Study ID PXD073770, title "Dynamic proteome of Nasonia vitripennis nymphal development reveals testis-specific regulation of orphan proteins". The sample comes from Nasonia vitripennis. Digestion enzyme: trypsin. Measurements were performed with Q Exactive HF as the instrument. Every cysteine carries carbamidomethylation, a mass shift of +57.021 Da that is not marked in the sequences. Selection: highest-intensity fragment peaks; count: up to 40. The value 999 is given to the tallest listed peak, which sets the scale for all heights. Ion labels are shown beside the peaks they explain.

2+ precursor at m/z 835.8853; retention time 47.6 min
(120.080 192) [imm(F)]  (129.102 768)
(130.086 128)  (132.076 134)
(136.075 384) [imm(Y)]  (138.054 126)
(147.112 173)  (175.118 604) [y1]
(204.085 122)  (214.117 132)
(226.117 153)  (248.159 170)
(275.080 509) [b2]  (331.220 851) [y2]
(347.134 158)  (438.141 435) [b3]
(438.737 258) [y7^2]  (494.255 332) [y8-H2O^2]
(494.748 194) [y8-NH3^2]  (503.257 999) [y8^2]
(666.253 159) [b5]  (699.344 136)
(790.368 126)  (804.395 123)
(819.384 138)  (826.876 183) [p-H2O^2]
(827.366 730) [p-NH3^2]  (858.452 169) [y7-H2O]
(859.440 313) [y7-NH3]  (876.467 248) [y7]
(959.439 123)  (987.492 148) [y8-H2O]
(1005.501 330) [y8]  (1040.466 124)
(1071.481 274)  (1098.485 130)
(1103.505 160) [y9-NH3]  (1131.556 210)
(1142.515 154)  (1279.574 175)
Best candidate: NCYIDEPSFVDRR [very high]
PTMs: only the fixed ones | Molecular formula: C71H107N21O24S | Mass error: +2.5 ppm | Intensity explained: 66% | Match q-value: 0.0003 | Protein match: Ubiquitin carboxyl-terminal hydrolase 47 (A0A7M7QBM2) | Position in protein: 595-607 | Protein's organism: Nasonia vitripennis | Stretches of unproven order: N1-C2, I4-D5, P7-D11